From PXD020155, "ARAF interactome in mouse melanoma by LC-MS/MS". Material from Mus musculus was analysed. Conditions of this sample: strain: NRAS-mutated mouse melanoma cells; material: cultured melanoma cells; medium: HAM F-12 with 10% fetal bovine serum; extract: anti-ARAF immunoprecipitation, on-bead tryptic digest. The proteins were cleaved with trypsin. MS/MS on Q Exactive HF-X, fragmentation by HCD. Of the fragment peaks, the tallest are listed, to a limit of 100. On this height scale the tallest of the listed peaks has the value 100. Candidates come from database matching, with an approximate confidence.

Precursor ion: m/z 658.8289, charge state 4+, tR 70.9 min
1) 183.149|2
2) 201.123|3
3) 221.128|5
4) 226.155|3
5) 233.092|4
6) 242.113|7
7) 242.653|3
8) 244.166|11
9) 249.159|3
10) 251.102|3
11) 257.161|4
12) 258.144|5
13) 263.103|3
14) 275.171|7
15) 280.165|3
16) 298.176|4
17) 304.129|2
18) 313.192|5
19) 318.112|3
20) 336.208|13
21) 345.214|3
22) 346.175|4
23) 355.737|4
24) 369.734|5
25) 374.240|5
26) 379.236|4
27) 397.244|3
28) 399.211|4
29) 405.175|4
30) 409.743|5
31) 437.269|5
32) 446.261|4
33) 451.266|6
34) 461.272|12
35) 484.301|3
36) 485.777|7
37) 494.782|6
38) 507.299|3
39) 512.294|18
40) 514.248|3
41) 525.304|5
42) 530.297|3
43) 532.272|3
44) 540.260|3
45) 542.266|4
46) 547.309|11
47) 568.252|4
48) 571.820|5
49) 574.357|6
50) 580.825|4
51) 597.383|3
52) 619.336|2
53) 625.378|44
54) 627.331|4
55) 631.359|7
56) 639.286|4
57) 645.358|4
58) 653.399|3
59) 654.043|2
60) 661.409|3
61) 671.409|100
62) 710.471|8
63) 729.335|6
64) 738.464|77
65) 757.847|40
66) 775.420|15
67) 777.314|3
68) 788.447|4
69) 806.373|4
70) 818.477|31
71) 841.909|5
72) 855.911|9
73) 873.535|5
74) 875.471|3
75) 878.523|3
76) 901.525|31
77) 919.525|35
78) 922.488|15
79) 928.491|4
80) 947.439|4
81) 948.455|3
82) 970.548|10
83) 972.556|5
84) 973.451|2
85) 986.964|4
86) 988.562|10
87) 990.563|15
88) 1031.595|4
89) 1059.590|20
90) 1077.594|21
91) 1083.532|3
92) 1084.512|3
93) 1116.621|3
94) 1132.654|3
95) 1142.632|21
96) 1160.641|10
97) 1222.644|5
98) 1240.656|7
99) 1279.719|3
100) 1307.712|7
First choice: MADLHAVPRGMYDGPVFDLTTTPK (fairly confident)
Chemical formula: C117H182N30O35S2; Monoisotopic mass: 2631.2825 Da; Mass error: +1.5 ppm; Bond coverage: 13 of 23; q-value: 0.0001; Source protein: Dihydropyrimidinase-related protein 3 (Dpysl3, Q62188); Location: 488-511; Measured neutral mass: 2631.286 Da; Order taken from the database: M1-D3, L4-H5, V7-D13, P23-K24
What each peak is: [(226.16, "y2-H2O"), (244.17, "y2"), (318.11, "b3"), (345.21, "y3"), (446.26, "y4"), (540.26, "a5"), (547.31, "y5"), (568.25, "b5"), (639.29, "b6"), (729.34, "b13++"), (757.85, "b14++"), (775.42, "y7"), (806.37, "b15++"), (855.91, "b16++"), (922.49, "y8"), (986.96, "b18++")]